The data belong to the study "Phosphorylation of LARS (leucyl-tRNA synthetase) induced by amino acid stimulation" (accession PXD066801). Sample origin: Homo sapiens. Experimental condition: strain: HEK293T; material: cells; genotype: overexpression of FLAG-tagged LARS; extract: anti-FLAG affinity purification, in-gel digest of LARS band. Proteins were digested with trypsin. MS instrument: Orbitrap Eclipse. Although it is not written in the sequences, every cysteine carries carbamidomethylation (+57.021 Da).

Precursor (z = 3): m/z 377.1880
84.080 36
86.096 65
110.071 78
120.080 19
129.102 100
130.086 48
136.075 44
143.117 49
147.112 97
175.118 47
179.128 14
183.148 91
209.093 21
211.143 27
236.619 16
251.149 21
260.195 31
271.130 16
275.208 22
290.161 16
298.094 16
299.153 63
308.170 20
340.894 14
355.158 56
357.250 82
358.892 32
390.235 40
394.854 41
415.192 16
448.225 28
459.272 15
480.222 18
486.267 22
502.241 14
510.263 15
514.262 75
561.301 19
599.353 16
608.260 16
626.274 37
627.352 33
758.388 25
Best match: GLHCTGM(ox)PIK 0.99
Mods: oxidation on M7
Precursor mass error: +0.2 ppm
Matched intensity: 50%
From protein: Leucine--tRNA ligase, cytoplasmic (LARS1, Q9P2J5)
Position in protein: 89-98
Organism: Homo sapiens
Neutral mass: 1128.542 Da
Residues the ladder does not order: G1-L2, C4-T5
Ions assigned: 147.112 = y1, 260.195 = y2, 357.250 = y3, 179.128 = y3++, 561.301 = y5, 480.222 = y8++, 308.170 = b3, 626.274 = b6, 129.102 = y1-H2O, 130.086 = y1-NH3, 758.388 = y7-CH4SO, 448.225 = y8-CH4SO++, 290.161 = b3-H2O, 608.260 = b6-H2O, 143.117 = a2, 84.080 = immonium K-NH3, 86.096 = immonium L/I, 110.071 = immonium H